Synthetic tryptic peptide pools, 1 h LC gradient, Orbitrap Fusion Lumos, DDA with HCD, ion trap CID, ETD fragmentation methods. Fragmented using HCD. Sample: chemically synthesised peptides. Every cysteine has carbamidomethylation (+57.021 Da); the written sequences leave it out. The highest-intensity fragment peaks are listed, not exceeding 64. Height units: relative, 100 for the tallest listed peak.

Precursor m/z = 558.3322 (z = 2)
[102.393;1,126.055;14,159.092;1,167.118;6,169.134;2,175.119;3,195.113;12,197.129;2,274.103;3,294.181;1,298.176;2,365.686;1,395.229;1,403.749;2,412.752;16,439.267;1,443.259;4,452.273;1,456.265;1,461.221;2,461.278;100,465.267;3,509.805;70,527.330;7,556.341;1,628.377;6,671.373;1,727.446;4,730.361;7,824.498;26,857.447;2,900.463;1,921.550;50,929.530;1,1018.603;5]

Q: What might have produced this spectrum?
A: PPPPVTPAALR (0.99)

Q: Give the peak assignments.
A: 167.118 = a2 | 169.134 = internal PV-CO | 175.119 = y1 | 195.113 = b2 | 197.129 = internal PV | 294.181 = internal PPV | 298.176 = internal PVT | 395.229 = internal PPVT | 403.749 = y8-H2O(2+) | 412.752 = y8(2+) | 452.273 = y9-H2O(2+) | 461.278 = y9(2+) | 509.805 = y10(2+) | 527.330 = y5 | 628.377 = y6 | 727.446 = y7 | 824.498 = y8 | 921.550 = y9 | 1018.603 = y10

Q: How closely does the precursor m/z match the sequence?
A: The m/z should be 558.3322 in theory, so the error is 0.0 ppm.

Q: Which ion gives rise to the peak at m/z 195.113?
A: The ion at m/z 195.113 is b2, corresponding to the first 2 residues (PP), charge 1+.

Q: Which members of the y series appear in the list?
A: y1, y5, y6, y7, y8, y9 and y10.

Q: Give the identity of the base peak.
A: m/z 461.278, ion y9(2+), the last 9 residues (PPVTPAALR), charge 2+.